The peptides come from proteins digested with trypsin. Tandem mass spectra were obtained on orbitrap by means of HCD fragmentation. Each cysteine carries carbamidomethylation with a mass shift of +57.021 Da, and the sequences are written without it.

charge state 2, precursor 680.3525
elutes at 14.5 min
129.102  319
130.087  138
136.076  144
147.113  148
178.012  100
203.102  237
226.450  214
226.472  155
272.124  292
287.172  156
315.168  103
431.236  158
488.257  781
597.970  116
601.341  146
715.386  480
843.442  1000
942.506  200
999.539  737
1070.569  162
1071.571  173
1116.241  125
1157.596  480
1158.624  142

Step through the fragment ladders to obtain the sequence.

The neutral mass is 1358.690 Da for the 2+ precursor at m/z 680.3525.

From a start of water plus a proton (19.018), the y ions read from the C-terminal end:
y? 431.236: +412.218 = a stretch that the mass alone does not identify
y? 488.257: +57.021 = G
y? 601.341: +113.084 = L/I
y? 715.386: +114.045 = N
y? 843.442: +128.056 = Q
y? 942.506: +99.064 = V
y? 999.539: +57.033 = G
y? 1070.569: +71.030 = A
y? 1157.596: +87.027 = S
Mass difference, last y ion to MH+: 202.10 = maybe T + T

These singly charged ions give only part of the sequence: [202.10]SAGVQNLG[412.218]. Read L as L or I.

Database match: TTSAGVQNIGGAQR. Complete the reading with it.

TT accounts for the 202.10 gap (calc. 202.095).
GAQR accounts for the 412.218 gap (calc. 412.218).
The whole peptide comes to 1358.690 Da, against 1358.690 measured.

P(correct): 99%
What each peak is:
b2 203.102
b3-H2O 272.124
internal-SAGV 315.168
y4 431.236
y5 488.257
y6 601.341
y7 715.386
y8 843.442
y9 942.506
y10 999.539
y11 1070.569
y11 isotope 1071.571
y12 1157.596